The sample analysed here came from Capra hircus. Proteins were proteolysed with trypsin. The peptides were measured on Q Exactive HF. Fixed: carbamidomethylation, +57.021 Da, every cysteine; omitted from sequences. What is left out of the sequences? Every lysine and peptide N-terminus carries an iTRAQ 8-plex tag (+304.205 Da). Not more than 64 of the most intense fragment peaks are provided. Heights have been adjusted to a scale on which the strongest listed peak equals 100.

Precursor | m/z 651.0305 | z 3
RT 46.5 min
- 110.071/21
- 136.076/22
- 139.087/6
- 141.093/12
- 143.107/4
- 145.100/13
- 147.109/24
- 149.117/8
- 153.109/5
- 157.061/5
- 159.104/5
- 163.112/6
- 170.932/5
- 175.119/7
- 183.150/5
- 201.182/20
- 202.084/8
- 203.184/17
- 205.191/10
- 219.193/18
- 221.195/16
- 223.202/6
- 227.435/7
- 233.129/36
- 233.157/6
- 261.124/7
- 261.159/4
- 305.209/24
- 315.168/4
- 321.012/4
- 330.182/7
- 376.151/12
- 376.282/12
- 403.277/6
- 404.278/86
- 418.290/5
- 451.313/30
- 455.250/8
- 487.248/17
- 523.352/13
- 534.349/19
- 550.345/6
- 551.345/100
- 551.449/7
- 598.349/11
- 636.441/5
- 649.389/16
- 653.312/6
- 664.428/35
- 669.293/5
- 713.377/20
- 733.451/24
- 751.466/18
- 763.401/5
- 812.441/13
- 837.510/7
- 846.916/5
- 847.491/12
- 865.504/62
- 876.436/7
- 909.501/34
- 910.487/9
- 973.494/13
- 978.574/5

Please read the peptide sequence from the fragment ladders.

Precursor (3+) at m/z 651.0305: neutral mass 1950.070 Da.

y series | from C-terminus | start H2O + H+ (19.018):
y1 451.313: +432.295 = K(+304.21)
y2 598.349: +147.036 = M(+15.99)
y3 713.377: +115.028 = D
y4 876.436: +163.059 = Y
y5 973.494: +97.058 = P
Subtracting the last y ion from MH+: 977.58 = a gap, left open

Start at 1.007 (a proton) and follow the b series from the N-terminus:
b1 404.278: +403.271 = V with the terminal +304.21
b2 551.345: +147.067 = F
b3 664.428: +113.083 = L/I
b4 751.466: +87.038 = S
b5 865.504: +114.038 = N

From b 865.504, y 973.494 and the neutral mass: 113.09 = L/I

Matched to VFISNIPYDM[+15.9949]K, 1950.075 Da calc. The steps do not tell L from I, so the letters chosen there are not shown by the ladders.

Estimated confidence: 0.99
Fragment matches:
| m/z | ion |
|---|---|
| 136.076 | Y immonium |
| 261.124 | int(PY) |
| 261.159 | int(FI) |
| 305.209 | tag ion |
| 376.151 | int(PYD) |
| 376.282 | a1 |
| 404.278 | b1 |
| 451.313 | y1 |
| 455.250 | y5-CH4SO^2 |
| 487.248 | y5^2 |
| 523.352 | a2 |
| 534.349 | y2-CH4SO |
| 551.345 | b2 |
| 598.349 | y2 |
| 636.441 | a3 |
| 664.428 | b3 |
| 713.377 | y3 |
| 733.451 | b4-H2O |
| 751.466 | b4 |
| 812.441 | y4-CH4SO |
| 837.510 | a5 |
| 847.491 | b5-H2O |
| 865.504 | b5 |
| 876.436 | y4 |
| 973.494 | y5 |